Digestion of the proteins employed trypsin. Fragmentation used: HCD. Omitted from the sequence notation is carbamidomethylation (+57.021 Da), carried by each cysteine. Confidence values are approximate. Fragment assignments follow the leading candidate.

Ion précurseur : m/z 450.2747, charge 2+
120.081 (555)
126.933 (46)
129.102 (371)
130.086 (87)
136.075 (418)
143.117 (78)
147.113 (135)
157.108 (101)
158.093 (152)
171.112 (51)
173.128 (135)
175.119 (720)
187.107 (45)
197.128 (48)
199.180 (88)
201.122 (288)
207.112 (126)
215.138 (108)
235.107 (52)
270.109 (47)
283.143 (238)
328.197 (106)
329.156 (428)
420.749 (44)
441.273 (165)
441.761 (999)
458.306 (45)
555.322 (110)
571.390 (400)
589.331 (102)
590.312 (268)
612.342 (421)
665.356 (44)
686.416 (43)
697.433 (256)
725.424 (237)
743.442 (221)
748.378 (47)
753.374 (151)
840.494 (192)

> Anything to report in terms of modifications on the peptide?
None to report.

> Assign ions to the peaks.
[(143.117, "internal IG-CO"), (157.108, "y(1)-H2O"), (158.093, "y(1)-NH3"), (171.112, "internal IG"), (175.119, "y(1)"), (328.197, "y(3)-NH3"), (329.156, "b(3)"), (441.761, "p-NH3++"), (458.306, "y(4)"), (555.322, "b(5)"), (571.390, "y(5)"), (612.342, "b(6)"), (686.416, "y(6)"), (697.433, "a(7)"), (725.424, "b(7)"), (743.442, "y(7)")]

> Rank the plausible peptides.
RGDIIGIR, 99%